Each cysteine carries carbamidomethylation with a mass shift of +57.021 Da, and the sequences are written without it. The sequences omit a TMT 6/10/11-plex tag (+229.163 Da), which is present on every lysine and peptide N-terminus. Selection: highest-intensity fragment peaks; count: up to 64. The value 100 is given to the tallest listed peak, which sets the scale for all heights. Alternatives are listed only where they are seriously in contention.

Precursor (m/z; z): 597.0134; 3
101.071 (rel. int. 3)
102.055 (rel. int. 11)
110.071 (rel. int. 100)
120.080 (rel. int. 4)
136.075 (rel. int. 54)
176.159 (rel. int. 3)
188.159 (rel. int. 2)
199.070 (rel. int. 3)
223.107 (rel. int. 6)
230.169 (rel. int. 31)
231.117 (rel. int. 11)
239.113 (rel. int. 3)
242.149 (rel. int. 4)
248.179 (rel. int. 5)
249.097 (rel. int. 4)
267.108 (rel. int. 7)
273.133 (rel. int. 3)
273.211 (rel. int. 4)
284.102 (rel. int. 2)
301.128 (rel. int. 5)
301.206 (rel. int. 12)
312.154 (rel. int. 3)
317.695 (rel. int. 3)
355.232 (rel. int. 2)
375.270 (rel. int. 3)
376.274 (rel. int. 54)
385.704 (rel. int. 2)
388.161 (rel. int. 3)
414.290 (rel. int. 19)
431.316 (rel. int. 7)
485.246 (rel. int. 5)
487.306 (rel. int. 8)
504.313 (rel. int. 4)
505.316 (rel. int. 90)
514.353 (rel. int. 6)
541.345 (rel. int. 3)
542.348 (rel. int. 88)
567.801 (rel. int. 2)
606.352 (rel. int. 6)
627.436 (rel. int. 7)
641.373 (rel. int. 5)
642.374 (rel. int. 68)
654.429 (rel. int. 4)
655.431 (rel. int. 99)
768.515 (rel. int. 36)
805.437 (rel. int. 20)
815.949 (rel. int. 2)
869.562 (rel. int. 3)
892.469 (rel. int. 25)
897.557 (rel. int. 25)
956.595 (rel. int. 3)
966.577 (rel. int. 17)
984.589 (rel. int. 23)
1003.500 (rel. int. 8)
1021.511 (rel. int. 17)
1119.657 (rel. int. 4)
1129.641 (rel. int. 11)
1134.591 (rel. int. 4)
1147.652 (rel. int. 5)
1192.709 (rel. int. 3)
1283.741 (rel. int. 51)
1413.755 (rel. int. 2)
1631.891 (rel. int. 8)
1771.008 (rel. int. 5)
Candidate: ALQLLESYHEK, 99%
Modifications: only the fixed ones
Chemical formula: C76[13C]8H135N17[15N]2O23
Calculated monoisotopic mass: 1788.0187 Da
Matched intensity: 86%
Backbone bonds with an ion: 10 of 10
Source protein: L27 domain-containing protein (NEMVEDRAFT_v1g68174, A7RR64)
Position in protein: 9-19
Precursor neutral mass: 1788.018 Da
Residues the ladder does not order: none
What each peak is:
101.071 (rel. int. 3) <immonium Q>
102.055 (rel. int. 11) <immonium E>
110.071 (rel. int. 100) <immonium H>
120.080 (rel. int. 4) <?>
136.075 (rel. int. 54) <immonium Y>
176.159 (rel. int. 3) <?>
188.159 (rel. int. 2) <?>
199.070 (rel. int. 3) <?>
223.107 (rel. int. 6) <?>
230.169 (rel. int. 31) <whole tag>
231.117 (rel. int. 11) <?>
239.113 (rel. int. 3) <int HE-CO>
242.149 (rel. int. 4) <int LQ>
248.179 (rel. int. 5) <?>
249.097 (rel. int. 4) <int HE-H2O>
267.108 (rel. int. 7) <int HE>
273.133 (rel. int. 3) <int YH-CO>
273.211 (rel. int. 4) <a1+>
284.102 (rel. int. 2) <?>
301.128 (rel. int. 5) <int YH>
301.206 (rel. int. 12) <b1+>
312.154 (rel. int. 3) <?>
317.695 (rel. int. 3) <?>
355.232 (rel. int. 2) <int LQL>
375.270 (rel. int. 3) <?>
376.274 (rel. int. 54) <y1+>
385.704 (rel. int. 2) <?>
388.161 (rel. int. 3) <int SYH>
414.290 (rel. int. 19) <b2+>
431.316 (rel. int. 7) <?>
485.246 (rel. int. 5) <?>
487.306 (rel. int. 8) <y2-H2O+>
504.313 (rel. int. 4) <?>
505.316 (rel. int. 90) <y2+>
514.353 (rel. int. 6) <a3+>
541.345 (rel. int. 3) <?>
542.348 (rel. int. 88) <b3+>
567.801 (rel. int. 2) <y7++>
606.352 (rel. int. 6) <?>
627.436 (rel. int. 7) <a4+>
641.373 (rel. int. 5) <?>
642.374 (rel. int. 68) <y3+>
654.429 (rel. int. 4) <?>
655.431 (rel. int. 99) <b4+>
768.515 (rel. int. 36) <b5+>
805.437 (rel. int. 20) <y4+>
815.949 (rel. int. 2) <?>
869.562 (rel. int. 3) <a6+>
892.469 (rel. int. 25) <y5+>
897.557 (rel. int. 25) <b6+>
956.595 (rel. int. 3) <a7+>
966.577 (rel. int. 17) <b7-H2O+>
984.589 (rel. int. 23) <b7+>
1003.500 (rel. int. 8) <y6-H2O+>
1021.511 (rel. int. 17) <y6+>
1119.657 (rel. int. 4) <a8+>
1129.641 (rel. int. 11) <b8-H2O+>
1134.591 (rel. int. 4) <y7+>
1147.652 (rel. int. 5) <b8+>
1192.709 (rel. int. 3) <?>
1283.741 (rel. int. 51) <?>
1413.755 (rel. int. 2) <b10+>
1631.891 (rel. int. 8) <?>
1771.008 (rel. int. 5) <?>

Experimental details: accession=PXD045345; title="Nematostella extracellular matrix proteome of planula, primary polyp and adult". Derived from Nematostella vectensis. Recorded for this sample: material: decellularized mesoglea (extracellular matrix). Digestion: trypsin. Analysis was carried out on Q Exactive.